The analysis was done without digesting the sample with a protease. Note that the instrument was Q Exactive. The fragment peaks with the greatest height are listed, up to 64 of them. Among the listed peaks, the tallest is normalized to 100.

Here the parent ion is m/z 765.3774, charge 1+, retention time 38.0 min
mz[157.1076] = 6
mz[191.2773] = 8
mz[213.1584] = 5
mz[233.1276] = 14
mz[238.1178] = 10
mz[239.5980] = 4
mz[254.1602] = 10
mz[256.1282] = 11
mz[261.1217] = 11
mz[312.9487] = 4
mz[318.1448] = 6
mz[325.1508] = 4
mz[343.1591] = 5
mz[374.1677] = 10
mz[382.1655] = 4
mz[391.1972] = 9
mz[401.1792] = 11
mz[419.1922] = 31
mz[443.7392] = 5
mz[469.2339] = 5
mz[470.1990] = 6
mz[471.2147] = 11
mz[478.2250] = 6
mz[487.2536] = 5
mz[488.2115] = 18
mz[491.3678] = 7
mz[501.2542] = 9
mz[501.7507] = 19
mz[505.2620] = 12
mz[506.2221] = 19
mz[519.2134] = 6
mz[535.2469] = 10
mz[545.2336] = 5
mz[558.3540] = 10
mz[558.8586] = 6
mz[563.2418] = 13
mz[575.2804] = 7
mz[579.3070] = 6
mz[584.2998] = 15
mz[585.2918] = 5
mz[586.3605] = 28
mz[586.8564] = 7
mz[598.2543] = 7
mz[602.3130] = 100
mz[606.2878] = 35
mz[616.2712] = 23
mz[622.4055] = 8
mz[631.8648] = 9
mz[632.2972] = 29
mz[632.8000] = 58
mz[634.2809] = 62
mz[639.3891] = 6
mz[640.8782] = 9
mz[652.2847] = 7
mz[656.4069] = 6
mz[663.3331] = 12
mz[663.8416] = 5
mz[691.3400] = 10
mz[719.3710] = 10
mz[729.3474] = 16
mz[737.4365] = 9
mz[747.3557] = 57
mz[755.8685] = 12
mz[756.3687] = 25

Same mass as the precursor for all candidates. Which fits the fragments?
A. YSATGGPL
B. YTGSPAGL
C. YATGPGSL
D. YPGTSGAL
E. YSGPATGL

D
The b and y ion matches total 2 for A, 3 for B, 2 for C, 8 for D and 2 for E.

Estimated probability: 0.99
Peak labels: y7 602.3130 | b7 634.2809 | precursor-H2O 747.3557 | a7 606.2878 | b4 419.1922 | b7-H2O 616.2712 | b5 506.2221 | b5-H2O 488.2115 | y7-H2O 584.2998 | a2 233.1276 | b6 563.2418 | y6 505.2620 | internal PGT 256.1282 | b2 261.1217 | b4-H2O 401.1792 | internal PGTSGA 471.2147 | internal PGT-H2O 238.1178 | a6 535.2469 | a4 391.1972 | b3 318.1448 | a5 478.2250 | internal PGTS 343.1591 | y6-H2O 487.2536 | b6-H2O 545.2336